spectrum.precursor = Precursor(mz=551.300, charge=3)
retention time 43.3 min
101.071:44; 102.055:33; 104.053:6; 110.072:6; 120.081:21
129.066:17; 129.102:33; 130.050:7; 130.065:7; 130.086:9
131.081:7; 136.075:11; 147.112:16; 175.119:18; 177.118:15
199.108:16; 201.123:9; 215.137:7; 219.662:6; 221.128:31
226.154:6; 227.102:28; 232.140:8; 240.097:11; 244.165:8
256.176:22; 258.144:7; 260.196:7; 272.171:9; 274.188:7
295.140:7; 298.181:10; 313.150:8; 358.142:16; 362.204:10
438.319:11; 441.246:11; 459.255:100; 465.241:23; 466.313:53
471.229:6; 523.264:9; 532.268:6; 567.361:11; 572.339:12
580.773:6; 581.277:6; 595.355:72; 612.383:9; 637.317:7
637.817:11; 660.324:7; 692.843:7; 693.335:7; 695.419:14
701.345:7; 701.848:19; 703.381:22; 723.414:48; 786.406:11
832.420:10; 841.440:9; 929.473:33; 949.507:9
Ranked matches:
1. RVPLEQPEMIPSQK: almost certain
Chemical formula: C72H122N20O22S; Calculated mass: 1650.8763 Da; Matched intensity: 74%; Bond coverage: 11 of 13; Organism: Homo sapiens; Precursor neutral mass: 1650.878 Da
Assigned peaks: 101.071 is imm Q | 102.055 is imm E | 104.053 is imm M | 120.081 is b2-NH3(2+) | 129.102 is y1-H2O | 130.086 is y1-NH3 | 147.112 is y1 | 177.118 is b3(2+) | 199.108 is internal PE-CO | 221.128 is y4-H2O(2+) | 227.102 is internal PE | 256.176 is b2 | 258.144 is y2-NH3 | 295.140 is internal PSQ-H2O | 298.181 is b5(2+) | 313.150 is internal PSQ | 358.142 is internal PEM | 362.204 is y3 | 438.319 is a4 | 441.246 is y4-H2O | 459.255 is y4 | 465.241 is y8(2+) | 466.313 is b4 | 471.229 is internal PEMI | 532.268 is b9-NH3(2+) | 567.361 is a5 | 572.339 is y5 | 595.355 is b5 | 695.419 is a6 | 703.381 is y6 | 723.414 is b6 | 832.420 is y7 | 929.473 is y8 | 949.507 is b8

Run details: Biological source: Homo sapiens. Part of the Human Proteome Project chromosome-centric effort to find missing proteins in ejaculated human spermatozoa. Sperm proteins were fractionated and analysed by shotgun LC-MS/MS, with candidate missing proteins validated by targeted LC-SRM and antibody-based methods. Experimental condition: material: ejaculated spermatozoa. Proteins were subjected to digestion with trypsin. These are HCD spectra.